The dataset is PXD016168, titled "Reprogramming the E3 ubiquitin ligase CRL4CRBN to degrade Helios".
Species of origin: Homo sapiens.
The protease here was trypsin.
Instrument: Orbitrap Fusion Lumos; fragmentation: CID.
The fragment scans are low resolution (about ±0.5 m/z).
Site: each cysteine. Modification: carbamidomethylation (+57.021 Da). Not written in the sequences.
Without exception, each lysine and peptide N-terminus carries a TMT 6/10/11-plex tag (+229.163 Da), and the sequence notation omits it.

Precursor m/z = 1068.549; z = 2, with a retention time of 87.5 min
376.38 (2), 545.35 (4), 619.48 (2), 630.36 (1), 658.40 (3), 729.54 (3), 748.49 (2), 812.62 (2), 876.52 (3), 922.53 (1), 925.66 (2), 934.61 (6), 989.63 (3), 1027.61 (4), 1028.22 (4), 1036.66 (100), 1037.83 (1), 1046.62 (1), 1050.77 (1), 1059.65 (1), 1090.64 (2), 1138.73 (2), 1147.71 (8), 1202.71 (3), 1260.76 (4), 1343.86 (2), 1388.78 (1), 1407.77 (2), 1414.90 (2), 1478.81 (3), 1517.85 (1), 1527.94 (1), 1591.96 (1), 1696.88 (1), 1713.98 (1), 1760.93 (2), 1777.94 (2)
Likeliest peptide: EGEIAM[Oxidation]LGGVGEENEK (confidence 99%)
Formula: C84[13C]8H152N20[15N]2O33S | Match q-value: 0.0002 | Measured neutral mass: 2135.083 Da | Residues whose order the peaks leave open: E1-E3, G9-V10, G11-E12, N14-E15
Peak labels:
376.38 → y1+
619.48 → y3+
748.49 → y4+
934.61 → y6+
1090.64 → y8+
1147.71 → y9+
1260.76 → y10+
1478.81 → y12+
545.35 → b3+
658.40 → b4+
729.54 → b5+
876.52 → b6+
989.63 → b7+
1046.62 → b8+
1202.71 → b10+
1388.78 → b12+
1517.85 → b13+